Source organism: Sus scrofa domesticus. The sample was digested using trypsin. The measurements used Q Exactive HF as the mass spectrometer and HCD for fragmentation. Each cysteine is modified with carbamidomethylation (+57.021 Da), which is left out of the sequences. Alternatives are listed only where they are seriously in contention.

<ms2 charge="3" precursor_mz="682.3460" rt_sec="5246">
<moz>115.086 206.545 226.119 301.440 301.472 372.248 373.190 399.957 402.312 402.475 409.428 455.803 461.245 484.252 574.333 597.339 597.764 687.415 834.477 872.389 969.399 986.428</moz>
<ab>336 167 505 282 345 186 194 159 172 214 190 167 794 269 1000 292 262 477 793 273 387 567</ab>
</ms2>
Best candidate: RPTEICDNPQFIIGGATR
Assignment confidence: 90%
Precursor mass error: +0.1 ppm
Explained intensity: 70%
Backbone bonds with an ion: 8 of 17
Precursor neutral mass: 2044.016 Da
Fragment assignments:
226.119: int PQ
461.245: y5
484.252: b4
574.333: y6
597.339: b5
597.764: b10-NH3²⁺
687.415: y7
834.477: y8
872.389: b7
969.399: b8-NH3
986.428: b8